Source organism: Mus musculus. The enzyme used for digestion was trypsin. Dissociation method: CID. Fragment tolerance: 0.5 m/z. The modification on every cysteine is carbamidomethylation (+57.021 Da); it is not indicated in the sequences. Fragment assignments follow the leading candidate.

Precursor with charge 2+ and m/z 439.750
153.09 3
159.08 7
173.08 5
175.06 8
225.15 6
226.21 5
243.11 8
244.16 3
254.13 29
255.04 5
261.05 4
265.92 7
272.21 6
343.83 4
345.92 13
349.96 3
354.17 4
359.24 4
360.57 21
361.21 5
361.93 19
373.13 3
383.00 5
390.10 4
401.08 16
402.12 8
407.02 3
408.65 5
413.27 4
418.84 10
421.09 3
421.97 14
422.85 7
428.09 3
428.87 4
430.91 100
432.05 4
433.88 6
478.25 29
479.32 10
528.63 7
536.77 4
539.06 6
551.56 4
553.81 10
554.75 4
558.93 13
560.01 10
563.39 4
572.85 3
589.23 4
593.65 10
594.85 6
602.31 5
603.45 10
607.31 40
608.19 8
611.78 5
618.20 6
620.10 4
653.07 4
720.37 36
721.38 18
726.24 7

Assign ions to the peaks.
153.09 = y1, 478.25 = y4, 607.31 = y5, 720.37 = y6, 159.08 = b2, 272.21 = b3, 401.08 = b4, 726.24 = b7, 254.13 = b3-H2O, 430.91 = precursor-H2O^2, 479.32 = y4 13C, 608.19 = y5 13C, 721.38 = y6 13C

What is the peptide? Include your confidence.
GTLEPVEK(+6.02)
Assignment confidence: fairly high, 95%

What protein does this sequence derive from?
Heat shock 70 kDa protein 1-like (Hspa1l, P16627), residues 314 to 321; the same sequence is also encoded elsewhere (other genes: 9).